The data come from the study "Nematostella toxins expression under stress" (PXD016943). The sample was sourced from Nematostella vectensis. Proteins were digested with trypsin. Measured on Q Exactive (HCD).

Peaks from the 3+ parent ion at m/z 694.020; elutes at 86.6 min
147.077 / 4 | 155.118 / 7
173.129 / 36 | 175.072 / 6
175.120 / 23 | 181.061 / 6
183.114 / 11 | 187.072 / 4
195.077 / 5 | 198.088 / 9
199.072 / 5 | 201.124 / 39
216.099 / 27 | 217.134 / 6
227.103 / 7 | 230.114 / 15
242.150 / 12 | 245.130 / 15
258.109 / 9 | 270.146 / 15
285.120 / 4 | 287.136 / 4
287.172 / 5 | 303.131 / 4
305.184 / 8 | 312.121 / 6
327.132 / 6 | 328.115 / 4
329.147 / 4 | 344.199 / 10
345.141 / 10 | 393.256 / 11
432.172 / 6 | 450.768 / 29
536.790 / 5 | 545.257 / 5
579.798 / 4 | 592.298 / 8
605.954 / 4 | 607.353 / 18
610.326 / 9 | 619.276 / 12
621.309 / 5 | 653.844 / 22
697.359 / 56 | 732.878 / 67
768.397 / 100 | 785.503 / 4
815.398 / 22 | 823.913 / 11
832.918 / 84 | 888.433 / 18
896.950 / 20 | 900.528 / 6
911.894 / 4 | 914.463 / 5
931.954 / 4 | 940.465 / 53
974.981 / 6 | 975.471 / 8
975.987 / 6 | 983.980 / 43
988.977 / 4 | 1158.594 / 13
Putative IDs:
1) LSSQEAASSFGDDRLLVER (0.99)
Modifications: none
Share of listed intensity explained: 80%
Bond coverage: 13 of 18
Source protein: Propionyl-CoA carboxylase alpha chain, mitochondrial (NEMVEDRAFT_v1g171935, A7SLP5)
Species: Nematostella vectensis
Order not shown by the fragments: G11-D12, R14-E18
Fragment annotation: y1 (175.120) | y6 (785.503) | y6(2+) (393.256) | y7 (900.528) | y7(2+) (450.768) | y9(2+) (536.790) | y10(2+) (610.326) | y11(2+) (653.844) | y12(2+) (697.359) | y13(2+) (732.878) | y14(2+) (768.397) | y15(2+) (832.918) | y16(2+) (896.950) | y17(2+) (940.465) | y18(2+) (983.980) | b2 (201.124) | b5 (545.257) | y2-NH3 (287.136) | y15-H2O(2+) (823.913) | y16-NH3(2+) (888.433) | y17-NH3(2+) (931.954) | y18-H2O(2+) (974.981) | y18-NH3(2+) (975.471) | b2-H2O (183.114) | b3-H2O (270.146) | a2 (173.129) | internal SS-CO (147.077) | internal SS (175.072) | internal SQ-H2O (198.088) | internal SQ (216.099) | internal AAS (230.114) | internal QE (258.109) | internal SSQ-H2O (285.120) | internal SSQ (303.131) | internal SQE-H2O (327.132) | internal QEA (329.147) | internal SQE (345.141) | internal SSQE (432.172)